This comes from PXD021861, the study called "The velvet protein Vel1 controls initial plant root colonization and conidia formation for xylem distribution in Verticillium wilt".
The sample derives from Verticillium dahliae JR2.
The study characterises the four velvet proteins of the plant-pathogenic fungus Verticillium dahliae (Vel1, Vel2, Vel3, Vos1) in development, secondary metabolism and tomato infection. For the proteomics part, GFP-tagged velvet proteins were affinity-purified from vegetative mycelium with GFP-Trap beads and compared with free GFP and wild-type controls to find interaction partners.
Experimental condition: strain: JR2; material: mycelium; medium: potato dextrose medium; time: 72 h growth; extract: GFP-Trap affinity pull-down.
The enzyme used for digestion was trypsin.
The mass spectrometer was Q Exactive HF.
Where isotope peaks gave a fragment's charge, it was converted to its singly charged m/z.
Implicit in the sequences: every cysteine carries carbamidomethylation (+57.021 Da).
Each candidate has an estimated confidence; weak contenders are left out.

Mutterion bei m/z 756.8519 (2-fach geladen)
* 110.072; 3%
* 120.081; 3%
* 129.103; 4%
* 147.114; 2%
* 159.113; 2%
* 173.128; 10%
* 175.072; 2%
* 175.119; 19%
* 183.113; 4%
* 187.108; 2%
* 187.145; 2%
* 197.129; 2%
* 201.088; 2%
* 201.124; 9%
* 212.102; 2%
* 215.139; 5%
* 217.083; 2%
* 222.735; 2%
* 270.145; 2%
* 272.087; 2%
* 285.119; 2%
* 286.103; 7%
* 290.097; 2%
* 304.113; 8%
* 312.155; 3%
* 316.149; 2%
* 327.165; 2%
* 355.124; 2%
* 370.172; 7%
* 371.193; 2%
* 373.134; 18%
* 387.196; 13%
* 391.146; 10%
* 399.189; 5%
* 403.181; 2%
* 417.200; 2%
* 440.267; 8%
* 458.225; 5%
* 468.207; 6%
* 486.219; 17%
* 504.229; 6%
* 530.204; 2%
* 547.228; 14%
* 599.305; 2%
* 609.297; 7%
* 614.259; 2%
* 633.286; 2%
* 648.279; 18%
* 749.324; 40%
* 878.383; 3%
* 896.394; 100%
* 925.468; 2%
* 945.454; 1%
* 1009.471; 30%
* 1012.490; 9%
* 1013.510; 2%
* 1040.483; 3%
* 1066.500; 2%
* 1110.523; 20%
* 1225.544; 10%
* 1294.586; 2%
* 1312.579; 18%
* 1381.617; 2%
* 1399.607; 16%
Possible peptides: {"ISSDTIFTTCPDR": 0.99}
Chemical formula: C63H101N17O24S | Calculated monoisotopic mass: 1511.6926 Da | Error: -2.2 ppm | Cleavages seen: 11 of 12 | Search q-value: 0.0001 | Protein match: Clathrin heavy chain (BJF96_g10103, A0A2J8E1J3) | Species: Verticillium dahliae | Measured neutral mass: 1511.689 Da | Order taken from the database: P11-D12
Explained peaks:
* 110.072; 3% "unassigned"
* 120.081; 3% "F immonium"
* 129.103; 4% "unassigned"
* 147.114; 2% "unassigned"
* 159.113; 2% "unassigned"
* 173.128; 10% "a2"
* 175.072; 2% "internal SS"
* 175.119; 19% "y1"
* 183.113; 4% "b2-H2O"
* 187.108; 2% "unassigned"
* 187.145; 2% "internal TI-CO"
* 197.129; 2% "internal TI-H2O"
* 201.088; 2% "unassigned"
* 201.124; 9% "b2"
* 212.102; 2% "unassigned"
* 215.139; 5% "internal TI"
* 217.083; 2% "internal DT"
* 222.735; 2% "unassigned"
* 270.145; 2% "b3-H2O"
* 272.087; 2% "internal SSD-H2O"
* 285.119; 2% "unassigned"
* 286.103; 7% "internal SDT-H2O"
* 290.097; 2% "internal SSD"
* 304.113; 8% "internal SDT"
* 312.155; 3% "unassigned"
* 316.149; 2% "unassigned"
* 327.165; 2% "unassigned"
* 355.124; 2% "unassigned"
* 370.172; 7% "y3-NH3"
* 371.193; 2% "unassigned"
* 373.134; 18% "unassigned"
* 387.196; 13% "y3"
* 391.146; 10% "internal SSDT"
* 399.189; 5% "unassigned"
* 403.181; 2% "b4"
* 417.200; 2% "internal SDTI"
* 440.267; 8% "unassigned"
* 458.225; 5% "unassigned"
* 468.207; 6% "unassigned"
* 486.219; 17% "b5-H2O"
* 504.229; 6% "b5"
* 530.204; 2% "y4-NH3"
* 547.228; 14% "y4"
* 599.305; 2% "b6-H2O"
* 609.297; 7% "unassigned"
* 614.259; 2% "unassigned"
* 633.286; 2% "unassigned"
* 648.279; 18% "y5"
* 749.324; 40% "y6"
* 878.383; 3% "y7-H2O"
* 896.394; 100% "y7"
* 925.468; 2% "unassigned"
* 945.454; 1% "unassigned"
* 1009.471; 30% "y8"
* 1012.490; 9% "unassigned"
* 1013.510; 2% "unassigned"
* 1040.483; 3% "unassigned"
* 1066.500; 2% "unassigned"
* 1110.523; 20% "y9"
* 1225.544; 10% "y10"
* 1294.586; 2% "y11-H2O"
* 1312.579; 18% "y11"
* 1381.617; 2% "y12-H2O"
* 1399.607; 16% "y12"